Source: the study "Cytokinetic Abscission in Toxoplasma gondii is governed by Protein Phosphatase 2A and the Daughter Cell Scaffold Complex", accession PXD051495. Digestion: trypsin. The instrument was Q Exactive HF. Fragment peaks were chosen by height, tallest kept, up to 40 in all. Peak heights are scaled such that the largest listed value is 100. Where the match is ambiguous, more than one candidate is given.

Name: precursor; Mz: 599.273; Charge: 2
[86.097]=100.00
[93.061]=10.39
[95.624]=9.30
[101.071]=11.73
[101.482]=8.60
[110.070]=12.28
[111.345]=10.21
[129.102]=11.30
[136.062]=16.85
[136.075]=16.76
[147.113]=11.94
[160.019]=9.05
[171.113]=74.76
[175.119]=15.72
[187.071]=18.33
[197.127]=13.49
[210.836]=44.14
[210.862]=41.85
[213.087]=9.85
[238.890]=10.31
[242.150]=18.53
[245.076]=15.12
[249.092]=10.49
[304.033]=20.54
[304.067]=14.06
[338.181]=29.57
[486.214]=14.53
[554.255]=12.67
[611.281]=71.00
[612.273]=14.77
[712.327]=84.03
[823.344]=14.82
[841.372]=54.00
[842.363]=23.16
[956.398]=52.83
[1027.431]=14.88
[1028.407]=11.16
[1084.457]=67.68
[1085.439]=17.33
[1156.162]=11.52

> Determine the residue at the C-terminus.
The residue is arginine (R).

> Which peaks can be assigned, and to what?
175.119 [y1 +R], 338.181 [y2 +Y], 554.255 [y4 +SE], 611.281 [y5 +G], 712.327 [y6 +T], 841.372 [y7 +E], 956.398 [y8 +D], 1027.431 [y9 +A], 1084.457 [y10 +G], 171.113 [b2 +LG], 242.150 [b3 +A], 486.214 [b5 +DE], 842.363 [b9-18], 187.071 [internal AD], 245.076 [internal DE], 86.097 [imm. L/I], 136.075 [imm. Y]

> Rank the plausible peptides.
  LGADETGSEYR: 99%

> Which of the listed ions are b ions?
b2, b3 and b5.